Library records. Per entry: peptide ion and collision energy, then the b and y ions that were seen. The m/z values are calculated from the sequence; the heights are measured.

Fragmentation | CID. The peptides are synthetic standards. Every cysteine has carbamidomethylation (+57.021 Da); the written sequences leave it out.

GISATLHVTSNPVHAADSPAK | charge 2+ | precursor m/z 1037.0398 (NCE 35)
315.203 6 y(3)
329.182 2 b(4)
402.235 47 y(4)
430.230 6 b(5)
484.264 4 b(10)²⁺
517.262 12 y(5)
543.314 6 b(6)
553.783 2 y(11)²⁺
588.299 20 y(6)
589.812 8 b(12)²⁺
597.299 20 y(12)²⁺
639.346 10 b(13)²⁺
647.823 6 y(13)²⁺
659.336 18 y(7)
680.373 27 b(7)
697.357 8 y(14)²⁺
707.875 8 b(14)²⁺
743.394 6 b(15)²⁺
765.887 31 y(15)²⁺
779.441 59 b(8)
796.395 35 y(8)
822.429 18 y(16)²⁺
836.426 8 b(17)²⁺
872.952 12 y(17)²⁺
880.489 41 b(9)
895.463 8 y(9)
908.471 12 y(18)²⁺
928.469 6 b(19)²⁺
951.987 16 y(19)²⁺
963.987 20 b(20)²⁺
967.521 10 b(10)
992.516 78 y(10)
1008.529 6 y(20)²⁺
1081.564 37 b(11)
1106.559 22 y(11)
1178.616 4 b(12)
1193.591 31 y(12)
1277.685 31 b(13)
1294.639 100 y(13)
1393.707 47 y(14)
1414.744 14 b(14)
1485.781 20 b(15)
1530.766 37 y(15)
1556.818 12 b(16)
1643.850 4 y(16)
1671.845 71 b(17)
1758.877 8 b(18)

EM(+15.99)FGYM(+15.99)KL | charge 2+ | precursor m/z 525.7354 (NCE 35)
260.197 31 y(2)
277.085 23 b(2)
387.696 27 y(6)²⁺
407.232 72 y(3)
424.154 4 b(3)
460.188 19 b(7)²⁺
461.214 12 y(7)²⁺
481.175 3 b(4)
570.296 22 y(4)
627.317 73 y(5)
644.238 5 b(5)
774.385 100 y(6)
791.274 9 b(6)
919.369 4 b(7)

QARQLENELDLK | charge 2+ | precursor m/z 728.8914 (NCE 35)
260.197 34 y(2)
356.204 3 b(3)
375.224 9 y(3)
484.263 2 b(4)
485.241 5 b(8)²⁺
487.264 2 y(8)²⁺
488.308 13 y(4)
541.783 2 b(9)²⁺
597.347 12 b(5)
599.297 18 b(10)²⁺
617.350 3 y(5)
629.344 4 y(10)²⁺
655.839 6 b(11)²⁺
664.862 4 y(11)²⁺
840.432 5 b(7)
860.436 3 y(7)
969.475 21 b(8)
973.520 2 y(8)
1082.559 17 b(9)
1101.579 2 y(9)
1197.586 100 b(10)
1310.670 21 b(11)
1328.717 3 y(11)

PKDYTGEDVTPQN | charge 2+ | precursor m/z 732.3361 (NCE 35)
226.155 7 b(2)
261.119 2 y(2)
341.182 17 b(3)
358.172 45 y(3)
459.220 14 y(4)
504.245 6 b(4)
558.288 5 y(5)
605.293 4 b(5)
662.314 2 b(6)
666.309 21 b(12)²⁺
673.315 9 y(6)
683.810 5 y(12)²⁺
791.357 19 b(7)
859.379 1 y(8)
906.384 7 b(8)
960.427 4 y(9)
1005.452 33 b(9)
1106.500 100 b(10)
1238.517 2 y(11)

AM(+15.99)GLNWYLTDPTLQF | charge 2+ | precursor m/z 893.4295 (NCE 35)
276.101 13 b(3)
294.145 20 y(2)
389.185 4 b(4)
407.229 5 y(3)
503.228 7 b(5)
508.277 2 y(4)
605.329 80 y(5)
689.308 39 b(6)
720.356 65 y(6)
821.404 56 y(7)
852.371 55 b(7)
934.488 60 y(8)
965.455 59 b(8)
1066.503 66 b(9)
1097.551 37 y(9)
1181.530 100 b(10)
1278.582 1 b(11)
1283.631 6 y(10)
1379.630 13 b(12)
1397.674 5 y(11)
1492.714 52 b(13)

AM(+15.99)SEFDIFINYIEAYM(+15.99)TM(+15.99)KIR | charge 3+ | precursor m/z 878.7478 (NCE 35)
435.154 4 b(4)
582.223 2 b(5)
697.250 4 b(6)
782.879 15 y(12)²⁺
810.334 6 b(7)
811.416 4 y(6)
839.421 19 y(13)²⁺
912.955 31 y(14)²⁺
957.402 2 b(8)
969.497 29 y(15)²⁺
1027.010 56 y(16)²⁺
1100.544 100 y(17)²⁺
1165.066 35 y(18)²⁺
1208.582 90 y(19)²⁺

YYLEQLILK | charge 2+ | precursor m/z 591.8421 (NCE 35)
260.197 7 y(2)
327.134 35 b(2)
373.281 5 y(3)
428.779 6 y(7)²⁺
440.218 8 b(3)
486.365 7 y(4)
510.310 2 y(8)²⁺
569.261 8 b(4)
614.424 10 y(5)
697.319 2 b(5)
743.466 31 y(6)
810.403 5 b(6)
856.550 100 y(7)
923.487 9 b(7)
1019.614 5 y(8)
1036.571 7 b(8)

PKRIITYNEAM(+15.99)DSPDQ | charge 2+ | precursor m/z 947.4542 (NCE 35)
359.156 12 y(3)
382.256 3 b(3)
446.188 13 y(4)
495.340 2 b(4)
561.215 1 y(5)
608.424 16 b(5)
667.350 2 b(11)²⁺
708.250 3 y(6)
709.472 3 b(6)
724.864 10 b(12)²⁺
768.380 12 b(13)²⁺
779.288 4 y(7)
816.906 6 b(14)²⁺
834.880 1 y(14)²⁺
872.535 13 b(7)
874.420 100 b(15)²⁺
898.928 4 y(15)²⁺
908.330 2 y(8)
986.578 8 b(8)
1022.373 5 y(9)
1115.621 15 b(9)
1185.436 3 y(10)
1186.658 14 b(10)
1286.484 7 y(11)
1333.693 7 b(11)
1448.720 25 b(12)
1535.752 16 b(13)
1668.753 2 y(14)

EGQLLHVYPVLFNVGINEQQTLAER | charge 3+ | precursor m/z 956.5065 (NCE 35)
304.162 8 y(2)
375.199 34 y(3)
487.749 1 y(8)²⁺
488.283 13 y(4)
541.298 2 b(5)
544.770 4 y(9)²⁺
568.809 2 b(10)²⁺
589.330 25 y(5)
601.312 3 y(10)²⁺
625.351 7 b(11)²⁺
629.823 7 y(11)²⁺
679.357 15 y(12)²⁺
698.885 15 b(12)²⁺
717.389 21 y(6)
736.379 7 y(13)²⁺
755.906 32 b(13)²⁺
777.425 7 b(7)
805.440 100 b(14)²⁺
809.913 9 y(14)²⁺
833.951 57 b(15)²⁺
845.448 25 y(7)
866.455 9 y(15)²⁺
890.493 60 b(16)²⁺
915.989 2 y(16)²⁺
940.489 19 b(8)
947.515 6 b(17)²⁺
974.490 22 y(8)
1012.036 24 b(18)²⁺
1037.542 3 b(9)
1046.047 3 y(18)²⁺
1076.065 25 b(19)²⁺
1088.533 74 y(9)
1136.610 13 b(10)
1140.095 46 b(20)²⁺
1164.111 2 y(20)²⁺
1190.618 23 b(21)²⁺
1201.617 12 y(10)
1247.160 85 b(22)²⁺
1249.694 20 b(11)
1258.639 75 y(11)
1282.679 52 b(23)²⁺
1341.224 3 y(23)²⁺
1347.200 51 b(24)²⁺
1357.707 8 y(12)
1396.762 10 b(12)
1471.750 5 y(13)
1510.805 6 b(13)
1609.874 8 b(14)
1618.818 1 y(14)
1666.895 2 b(15)

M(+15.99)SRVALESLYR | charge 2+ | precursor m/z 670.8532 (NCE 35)
538.298 100 y(4)
803.408 60 b(7)
851.462 40 y(7)
950.531 40 y(8)
1003.524 20 b(9)
1166.587 40 b(10)

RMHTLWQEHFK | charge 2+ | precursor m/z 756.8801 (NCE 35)
288.149 4 b(2)
294.181 15 y(2)
413.213 5 b(6)²⁺
425.208 7 b(3)
431.240 22 y(3)
437.714 1 y(6)²⁺
477.242 4 b(7)²⁺
526.255 5 b(4)
541.764 26 b(8)²⁺
544.780 1 y(8)²⁺
560.283 11 y(4)
610.293 98 b(9)²⁺
613.309 2 y(9)²⁺
639.340 27 b(5)
678.830 4 y(10)²⁺
683.827 100 b(10)²⁺
688.341 11 y(5)
825.419 32 b(6)
874.421 21 y(6)
953.477 34 b(7)
987.505 9 y(7)
1082.520 91 b(8)
1088.552 9 y(8)
1219.579 38 b(9)
1225.611 5 y(9)
1356.652 5 y(10)
1366.647 4 b(10)

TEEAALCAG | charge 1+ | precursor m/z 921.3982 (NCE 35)
307.107 3 y(3)
360.140 3 b(3)
420.191 10 y(4)
431.177 4 b(4)
491.228 7 y(5)
502.214 13 b(5)
562.265 5 y(6)
615.298 53 b(6)
691.308 11 y(7)
775.329 60 b(7)
846.366 100 b(8)